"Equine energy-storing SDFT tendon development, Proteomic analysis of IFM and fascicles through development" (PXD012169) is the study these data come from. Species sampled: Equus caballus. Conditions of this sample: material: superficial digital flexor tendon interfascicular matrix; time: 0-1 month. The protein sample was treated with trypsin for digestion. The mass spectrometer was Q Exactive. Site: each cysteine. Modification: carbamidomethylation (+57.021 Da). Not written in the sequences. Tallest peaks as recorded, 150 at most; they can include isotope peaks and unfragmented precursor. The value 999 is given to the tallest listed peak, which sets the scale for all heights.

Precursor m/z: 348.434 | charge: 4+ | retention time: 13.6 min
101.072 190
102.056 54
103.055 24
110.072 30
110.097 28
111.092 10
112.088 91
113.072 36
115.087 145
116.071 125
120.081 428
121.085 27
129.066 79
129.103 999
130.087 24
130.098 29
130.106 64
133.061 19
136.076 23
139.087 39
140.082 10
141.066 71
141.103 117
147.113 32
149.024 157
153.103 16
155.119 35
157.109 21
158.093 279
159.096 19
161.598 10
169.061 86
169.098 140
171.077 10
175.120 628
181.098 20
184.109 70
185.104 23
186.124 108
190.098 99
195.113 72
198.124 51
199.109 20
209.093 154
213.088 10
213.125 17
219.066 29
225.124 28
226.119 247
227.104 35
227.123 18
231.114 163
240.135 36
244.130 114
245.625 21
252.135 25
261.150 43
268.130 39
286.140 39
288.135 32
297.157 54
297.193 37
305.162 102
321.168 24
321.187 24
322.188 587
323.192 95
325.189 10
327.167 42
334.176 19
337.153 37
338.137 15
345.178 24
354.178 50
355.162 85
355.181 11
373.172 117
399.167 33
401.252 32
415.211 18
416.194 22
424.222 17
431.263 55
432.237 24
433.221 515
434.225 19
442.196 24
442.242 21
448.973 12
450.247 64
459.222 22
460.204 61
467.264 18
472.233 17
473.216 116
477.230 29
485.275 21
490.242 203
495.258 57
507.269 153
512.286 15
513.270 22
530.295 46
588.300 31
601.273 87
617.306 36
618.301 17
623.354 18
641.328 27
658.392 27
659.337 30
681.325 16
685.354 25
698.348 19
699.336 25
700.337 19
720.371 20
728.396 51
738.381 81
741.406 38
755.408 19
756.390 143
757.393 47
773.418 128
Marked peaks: 101.072 (imm(Q)), 102.056 (imm(E)), 112.088 (imm(R-NH3)), 120.081 (imm(F)), 121.085 (imm(F) isotope), 141.103 (internal PA-CO), 157.109 (y1-H2O), 158.093 (y1-NH3), 159.096 (y1-NH3 isotope), 161.598 (y2++), 169.098 (internal PA), 175.120 (y1), 226.119 (b2-H2O), 227.104 (b2-NH3), 227.123 (b2-H2O isotope), 244.130 (b2), 245.625 (y4-NH3++), 286.140 (b5-NH3++), 297.157 (internal PAQ), 297.193 (internal KPA), 305.162 (y2-NH3), 322.188 (y2), 323.192 (y2 isotope), 334.176 (b6-H2O++), 345.178 (a3), 354.178 (internal PAQG), 355.162 (b3-H2O), 355.181 (internal PAQG isotope), 373.172 (b3), 432.237 (y3-H2O), 433.221 (y3-NH3), 434.225 (y3-NH3 isotope), 442.196 (b4-H2O), 450.247 (y3), 460.204 (b4), 490.242 (y4-NH3), 507.269 (y4), 588.300 (b5), 618.301 (y5-NH3), 685.354 (b6), 728.396 (a7), 738.381 (b7-H2O), 756.390 (b7), 757.393 (b7 isotope)
Possible peptides: {"DKESKPAQGQFR": "secure"}
Intensity explained: 54%; Bond coverage: 10 of 11; Protein's organism: Equus caballus; Order taken from the database: D1-K2